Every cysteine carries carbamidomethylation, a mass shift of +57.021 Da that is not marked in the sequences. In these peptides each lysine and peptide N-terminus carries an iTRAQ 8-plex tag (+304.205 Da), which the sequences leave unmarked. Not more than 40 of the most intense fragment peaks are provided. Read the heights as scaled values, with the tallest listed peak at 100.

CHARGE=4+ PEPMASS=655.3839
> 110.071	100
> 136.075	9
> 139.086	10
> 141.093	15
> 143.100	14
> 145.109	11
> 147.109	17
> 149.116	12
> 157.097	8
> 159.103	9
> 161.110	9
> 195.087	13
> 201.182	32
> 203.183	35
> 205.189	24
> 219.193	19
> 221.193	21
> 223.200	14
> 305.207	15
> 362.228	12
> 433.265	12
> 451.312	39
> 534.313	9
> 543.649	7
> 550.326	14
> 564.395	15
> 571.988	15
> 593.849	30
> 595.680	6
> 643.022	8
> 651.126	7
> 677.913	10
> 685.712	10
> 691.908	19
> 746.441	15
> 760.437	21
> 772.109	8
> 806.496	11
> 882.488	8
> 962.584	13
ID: GATYGKPVHHGVNQIK
ID confidence: 70%
Other candidates: GATYGKPVHHGVNQLK [30%]
The sequence fits with Ile and with Leu.
Fragment ions for the first candidate:
> 110.071	100 imm(H)
> 136.075	9 imm(Y)
> 139.086	10 none
> 141.093	15 none
> 143.100	14 none
> 145.109	11 none
> 147.109	17 none
> 149.116	12 none
> 157.097	8 internal GV
> 159.103	9 none
> 161.110	9 none
> 195.087	13 internal HG
> 201.182	32 none
> 203.183	35 none
> 205.189	24 none
> 219.193	19 none
> 221.193	21 none
> 223.200	14 none
> 305.207	15 cleaved tag
> 362.228	12 b1
> 433.265	12 b2
> 451.312	39 y1
> 534.313	9 b3
> 543.649	7 none
> 550.326	14 y7++
> 564.395	15 y2
> 571.988	15 b11+++
> 593.849	30 b6++
> 595.680	6 none
> 643.022	8 b13+++
> 651.126	7 p-NH3++++
> 677.913	10 none
> 685.712	10 b14+++
> 691.908	19 b8++
> 746.441	15 none
> 760.437	21 b9++
> 772.109	8 none
> 806.496	11 y4
> 882.488	8 none
> 962.584	13 y6

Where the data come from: Protease for the digest: trypsin. Measured on Q Exactive.